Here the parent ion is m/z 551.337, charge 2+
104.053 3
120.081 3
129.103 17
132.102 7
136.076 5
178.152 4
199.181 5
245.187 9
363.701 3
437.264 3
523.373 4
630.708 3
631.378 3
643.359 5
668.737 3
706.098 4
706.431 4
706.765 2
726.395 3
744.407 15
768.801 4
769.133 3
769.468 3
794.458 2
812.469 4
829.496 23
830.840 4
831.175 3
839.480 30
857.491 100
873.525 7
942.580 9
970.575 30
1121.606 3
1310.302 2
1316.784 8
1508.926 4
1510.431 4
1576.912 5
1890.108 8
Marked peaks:
y1+	132.102
imm. Y	136.076
y2+	245.187
b6-H2O++	363.701
b5+	643.359
b6-H2O+	726.395
b6+	744.407
a7+	829.496
b7-H2O+	839.480
b7+	857.491
a8+	942.580
b8+	970.575
Candidate sequences: {"KTHLYTLIL": "confident, 99%"}
Modified residues: none; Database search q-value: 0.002; Species: Homo sapiens; Precursor neutral mass: 1100.659 Da

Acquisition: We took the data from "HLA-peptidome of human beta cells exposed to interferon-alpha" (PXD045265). Sample organism: Homo sapiens. Experimental condition: strain: ECN90 beta-cell line; material: pancreatic beta cells; treatment: interferon-alpha; fraction: even HPLC fractions pool. Data were acquired on peptides that had not been treated with a protease. Which instrument? Q Exactive HF.